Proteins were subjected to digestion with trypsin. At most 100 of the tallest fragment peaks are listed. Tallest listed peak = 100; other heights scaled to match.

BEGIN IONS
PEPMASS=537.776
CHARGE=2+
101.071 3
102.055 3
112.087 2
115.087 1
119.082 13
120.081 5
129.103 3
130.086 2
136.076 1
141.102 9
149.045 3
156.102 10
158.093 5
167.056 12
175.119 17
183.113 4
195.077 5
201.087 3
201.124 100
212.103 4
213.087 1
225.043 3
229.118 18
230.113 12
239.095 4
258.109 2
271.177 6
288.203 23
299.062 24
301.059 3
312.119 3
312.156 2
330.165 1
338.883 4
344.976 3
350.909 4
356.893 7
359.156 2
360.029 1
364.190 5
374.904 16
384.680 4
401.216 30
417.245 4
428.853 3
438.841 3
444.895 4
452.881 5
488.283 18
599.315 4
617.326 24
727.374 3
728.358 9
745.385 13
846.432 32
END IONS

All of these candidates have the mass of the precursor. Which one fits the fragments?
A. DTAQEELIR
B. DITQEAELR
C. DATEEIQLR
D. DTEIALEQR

Best fit: B
Matches among the b and y ions: 2 for A, 9 for B, 2 for C and 1 for D.

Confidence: firm
Assignments:
| m/z | ion |
|---|---|
| 101.071 | immonium Q |
| 102.055 | immonium E |
| 112.087 | immonium R-NH3 |
| 158.093 | y1-NH3 |
| 175.119 | y1 |
| 201.087 | int. EA |
| 201.124 | a2 |
| 212.103 | int. TQ-H2O |
| 229.118 | b2 |
| 230.113 | int. TQ |
| 258.109 | int. QE |
| 271.177 | y2-NH3 |
| 288.203 | y2 |
| 312.156 | b3-H2O |
| 330.165 | b3 |
| 359.156 | int. TQE |
| 364.190 | y6-H2O++ |
| 417.245 | y3 |
| 488.283 | y4 |
| 599.315 | y5-H2O |
| 617.326 | y5 |
| 727.374 | y6-H2O |
| 728.358 | y6-NH3 |
| 745.385 | y6 |
| 846.432 | y7 |